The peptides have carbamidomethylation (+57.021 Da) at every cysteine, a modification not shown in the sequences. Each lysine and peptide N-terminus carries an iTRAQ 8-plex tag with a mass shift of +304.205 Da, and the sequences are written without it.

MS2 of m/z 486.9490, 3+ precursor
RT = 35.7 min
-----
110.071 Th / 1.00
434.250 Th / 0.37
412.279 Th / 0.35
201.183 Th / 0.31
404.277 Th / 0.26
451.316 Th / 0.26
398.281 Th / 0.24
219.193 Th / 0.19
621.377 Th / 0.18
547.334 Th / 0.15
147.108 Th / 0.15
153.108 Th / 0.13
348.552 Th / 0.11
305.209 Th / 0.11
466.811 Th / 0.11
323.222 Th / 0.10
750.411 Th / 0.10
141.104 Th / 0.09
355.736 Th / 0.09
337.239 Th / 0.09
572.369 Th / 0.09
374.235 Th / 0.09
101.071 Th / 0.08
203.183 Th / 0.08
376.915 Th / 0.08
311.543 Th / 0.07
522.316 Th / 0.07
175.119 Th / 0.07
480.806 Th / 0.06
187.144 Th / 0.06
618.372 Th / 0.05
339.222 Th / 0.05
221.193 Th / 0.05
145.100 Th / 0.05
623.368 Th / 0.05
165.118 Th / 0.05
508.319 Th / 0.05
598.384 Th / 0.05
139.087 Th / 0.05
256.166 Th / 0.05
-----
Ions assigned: imm H (110.071), y1 (175.119), tag ion (305.209), b1 (404.277), b3 (572.369), y5 (621.377), y6 (750.411)
Best hit: VPAHEVLFSR (very high)
Modified residues: only the fixed ones
Precursor mass error: -3.1 ppm
Explained intensity: 32%
Backbone bonds with an ion: 5 of 9
Measured neutral mass: 1457.825 Da
Residues whose order the peaks leave open: P2-A3, V6-S9

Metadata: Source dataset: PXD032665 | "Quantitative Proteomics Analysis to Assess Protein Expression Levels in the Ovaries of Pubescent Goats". Biological source: Capra hircus. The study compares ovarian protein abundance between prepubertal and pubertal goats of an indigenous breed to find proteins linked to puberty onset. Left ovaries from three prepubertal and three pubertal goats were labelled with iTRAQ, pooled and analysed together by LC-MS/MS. Conditions of this sample: strain: Anhui white goat; material: ovary; itraq mix: prepubertal and pubertal ovaries. The digest was prepared with trypsin. Spectra from Q Exactive HF.